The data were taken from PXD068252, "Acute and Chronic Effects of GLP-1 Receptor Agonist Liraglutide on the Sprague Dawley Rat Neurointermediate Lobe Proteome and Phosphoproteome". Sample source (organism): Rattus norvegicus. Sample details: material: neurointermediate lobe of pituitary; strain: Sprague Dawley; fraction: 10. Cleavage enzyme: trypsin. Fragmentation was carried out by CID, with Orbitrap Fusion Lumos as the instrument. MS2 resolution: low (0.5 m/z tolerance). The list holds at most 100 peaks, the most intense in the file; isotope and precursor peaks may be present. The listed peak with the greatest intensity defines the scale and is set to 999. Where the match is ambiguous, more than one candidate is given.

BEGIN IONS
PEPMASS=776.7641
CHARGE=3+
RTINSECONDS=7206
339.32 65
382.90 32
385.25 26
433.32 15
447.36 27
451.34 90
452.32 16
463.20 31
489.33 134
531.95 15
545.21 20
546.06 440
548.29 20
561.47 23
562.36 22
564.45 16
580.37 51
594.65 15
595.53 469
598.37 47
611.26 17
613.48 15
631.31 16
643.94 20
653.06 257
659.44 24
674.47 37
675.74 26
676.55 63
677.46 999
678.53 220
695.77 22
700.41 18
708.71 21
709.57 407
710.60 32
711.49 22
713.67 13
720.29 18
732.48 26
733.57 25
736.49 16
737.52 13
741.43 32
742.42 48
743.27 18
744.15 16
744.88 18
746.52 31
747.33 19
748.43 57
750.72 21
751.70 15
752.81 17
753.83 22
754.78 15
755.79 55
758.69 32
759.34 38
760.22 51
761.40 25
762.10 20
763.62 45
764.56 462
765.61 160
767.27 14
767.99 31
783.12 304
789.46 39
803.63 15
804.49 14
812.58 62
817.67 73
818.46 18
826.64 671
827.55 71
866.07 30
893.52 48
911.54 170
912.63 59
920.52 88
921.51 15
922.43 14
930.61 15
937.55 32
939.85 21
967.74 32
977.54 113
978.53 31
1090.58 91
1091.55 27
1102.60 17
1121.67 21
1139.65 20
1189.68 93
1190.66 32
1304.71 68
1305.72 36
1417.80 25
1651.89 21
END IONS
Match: (tmtpro)-QLQDMGLVDLFSPEK(tmtpro) - very strong, 99%
Modified residues: a TMTpro tag on the N-terminus and a TMTpro tag on K15 | Error: +0.5 ppm | Backbone bonds with an ion: 12 of 14 | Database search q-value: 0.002 | Neutral mass: 2327.270 Da | Peptide ends: one end was not made by the enzyme | Stretches of unproven order: Q1-Q3
Annotation: 339.32: y3(2+), 382.90: y4(2+), 451.34: y1, 452.32: y1 M+1, 489.33: b6(2+), 546.06: b7(2+), 580.37: y2, 595.53: b8(2+), 653.06: b9(2+), 659.44: y3-18, 674.47: b3, 676.55: y9(2+), 677.46: y3, 678.53: y3 M+1, 709.57: b10(2+), 746.52: y4-18, 747.33: y4-18 M+1, 764.56: y4, 765.61: y4 M+1, 783.12: b11(2+), 789.46: b4, 826.64: b12(2+), 866.07: b13-18(2+), 893.52: y5-18, 911.54: y5, 912.63: y5 M+1, 920.52: b5, 921.51: b5 M+1, 977.54: b6, 978.53: b6 M+1, 1090.58: b7, 1091.55: b7 M+1, 1121.67: y7-18, 1139.65: y7, 1189.68: b8, 1190.66: b8 M+1, 1304.71: b9, 1305.72: b9 M+1, 1417.80: b10, 1651.89: b12